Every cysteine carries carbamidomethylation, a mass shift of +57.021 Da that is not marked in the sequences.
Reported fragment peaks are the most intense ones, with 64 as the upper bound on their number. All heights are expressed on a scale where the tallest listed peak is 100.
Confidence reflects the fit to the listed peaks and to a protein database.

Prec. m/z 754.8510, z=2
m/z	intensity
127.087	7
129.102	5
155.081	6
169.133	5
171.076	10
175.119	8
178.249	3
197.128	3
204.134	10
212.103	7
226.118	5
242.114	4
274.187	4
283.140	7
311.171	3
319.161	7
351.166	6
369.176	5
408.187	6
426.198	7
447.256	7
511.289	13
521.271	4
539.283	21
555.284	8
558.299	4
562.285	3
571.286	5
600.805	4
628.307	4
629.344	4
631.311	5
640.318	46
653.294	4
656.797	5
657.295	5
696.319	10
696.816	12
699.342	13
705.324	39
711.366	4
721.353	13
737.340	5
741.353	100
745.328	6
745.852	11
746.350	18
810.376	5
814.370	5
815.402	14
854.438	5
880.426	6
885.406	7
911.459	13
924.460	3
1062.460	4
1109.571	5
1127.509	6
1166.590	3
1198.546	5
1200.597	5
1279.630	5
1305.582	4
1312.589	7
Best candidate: VPNANQADHDKDGK
Certainty: 0.90
PTMs: none; Formula: C61H97N21O24; Monoisotopic mass: 1507.7015 Da; Intensity explained: 35%; Backbone bonds with an ion: 11 of 13; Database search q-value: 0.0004; Protein: Thrombospondin-1 (THBS1, P07996); Stretches of unproven order: N5-Q6, G13-K14
Annotation: {"y2": 204.134, "y3": 319.161, "y4": 447.256, "y5": 562.285, "y6": 699.342, "y7": 814.370, "y8": 885.406, "y10": 1127.509, "y11": 1198.546, "y12": 1312.589, "y12++": 656.797, "y13++": 705.324, "b2": 197.128, "b3": 311.171, "b8": 810.376, "b10": 1062.460, "b12": 1305.582, "b12++": 653.294, "y1-H2O": 129.102, "y13-H2O++": 696.319, "y13-NH3++": 696.816, "a2": 169.133, "prec-H2O++": 745.852, "prec-NH3++": 746.350, "internal PNA": 283.140, "y12++ 13C": 657.295}

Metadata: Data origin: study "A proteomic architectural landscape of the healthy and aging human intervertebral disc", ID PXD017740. Taxonomy: Homo sapiens. Sample conditions: material: intervertebral disc; extract: 4M guanidine hydrochloride extract, tryptic peptides; fraction: high pH reversed-phase fraction 2. The enzyme used for digestion was trypsin. Tandem mass spectra were obtained on Orbitrap Fusion Lumos by means of HCD fragmentation.